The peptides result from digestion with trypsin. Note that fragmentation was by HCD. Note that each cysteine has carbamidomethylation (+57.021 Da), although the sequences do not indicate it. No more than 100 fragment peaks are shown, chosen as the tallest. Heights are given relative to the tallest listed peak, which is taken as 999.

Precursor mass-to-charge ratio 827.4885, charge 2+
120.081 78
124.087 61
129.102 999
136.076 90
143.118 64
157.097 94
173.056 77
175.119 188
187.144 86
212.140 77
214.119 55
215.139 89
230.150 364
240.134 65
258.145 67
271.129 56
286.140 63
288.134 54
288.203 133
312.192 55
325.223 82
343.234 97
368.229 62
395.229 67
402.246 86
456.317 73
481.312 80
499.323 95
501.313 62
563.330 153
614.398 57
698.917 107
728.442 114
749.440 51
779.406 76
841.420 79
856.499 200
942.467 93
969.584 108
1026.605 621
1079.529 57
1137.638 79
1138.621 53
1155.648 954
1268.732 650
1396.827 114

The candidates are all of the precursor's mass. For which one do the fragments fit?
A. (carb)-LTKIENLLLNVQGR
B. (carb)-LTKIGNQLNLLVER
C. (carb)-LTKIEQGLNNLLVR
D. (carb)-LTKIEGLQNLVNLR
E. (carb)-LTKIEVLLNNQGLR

D: (carb)-LTKIEGLQNLVNLR.

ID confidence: high
Peak assignments: a1 129.102 | b1 157.097 | y1 175.119 | internal VN 214.119 | a2 230.150 | b2-18 240.134 | b2 258.145 | y2 288.203 | internal TKI-18 325.223 | internal TKI 343.234 | b3-18 368.229 | y3 402.246 | b4-18 481.312 | b4 499.323 | y4 501.313 | y5 614.398 | y12^2 698.917 | y6 728.442 | y13^2 749.440 | y7 856.499 | y8 969.584 | y9 1026.605 | y10-18 1137.638 | y10-17 1138.621 | y10 1155.648 | y11 1268.732 | y12 1396.827